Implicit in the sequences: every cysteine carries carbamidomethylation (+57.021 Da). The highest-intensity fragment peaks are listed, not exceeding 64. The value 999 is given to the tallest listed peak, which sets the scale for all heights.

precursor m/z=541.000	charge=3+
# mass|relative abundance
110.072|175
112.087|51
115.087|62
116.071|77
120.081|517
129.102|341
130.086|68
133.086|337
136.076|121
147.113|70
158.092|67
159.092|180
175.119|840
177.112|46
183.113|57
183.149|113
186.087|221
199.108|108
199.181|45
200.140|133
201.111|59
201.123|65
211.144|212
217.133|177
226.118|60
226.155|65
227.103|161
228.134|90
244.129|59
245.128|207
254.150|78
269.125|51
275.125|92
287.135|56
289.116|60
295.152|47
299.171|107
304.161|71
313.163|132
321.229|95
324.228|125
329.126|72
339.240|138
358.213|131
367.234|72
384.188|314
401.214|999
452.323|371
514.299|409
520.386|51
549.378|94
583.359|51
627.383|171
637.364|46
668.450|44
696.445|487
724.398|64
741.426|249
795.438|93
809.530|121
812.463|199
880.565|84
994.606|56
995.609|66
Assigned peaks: 112.087 [imm(R-NH3)] | 120.081 [imm(F)] | 158.092 [y1-NH3] | 175.119 [y1] | 183.149 [int(PL-CO)] | 186.087 [int(AN)] | 199.108 [int(PE-CO)] | 200.140 [int(NL-CO)] | 201.111 [y3++] | 211.144 [int(PL)] | 217.133 [int(PF-CO)] | 226.155 [b2] | 227.103 [int(PE)] | 228.134 [int(NL)] | 245.128 [int(PF)] | 287.135 [y2-NH3] | 299.171 [int(IAN)] | 304.161 [y2] | 321.229 [b3-H2O] | 324.228 [int(PLL)] | 339.240 [b3] | 358.213 [int(LPF)] | 384.188 [y3-NH3] | 401.214 [y3] | 452.323 [b4] | 514.299 [y4] | 549.378 [b5] | 627.383 [y5] | 668.450 [a6] | 696.445 [b6] | 724.398 [y6-NH3] | 741.426 [y6] | 795.438 [y7-NH3] | 809.530 [b7] | 812.463 [y7] | 880.565 [b8] | 994.606 [b9] | 995.609 [b9 isotope]
Leading candidate: KPLLPFIANLIPER, 99%
PTMs: none
Molecular formula: C78H129N19O18
Matched intensity: 75%
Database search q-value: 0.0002
From protein: RCG29588 (Prh1, A6IMC4)
Organism: Rattus norvegicus
Residues whose order the peaks leave open: K1-P2

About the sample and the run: The sample comes from Rattus norvegicus. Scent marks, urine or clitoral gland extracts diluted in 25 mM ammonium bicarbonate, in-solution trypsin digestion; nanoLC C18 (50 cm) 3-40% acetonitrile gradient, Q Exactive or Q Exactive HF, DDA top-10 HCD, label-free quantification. The proteins had been digested by trypsin.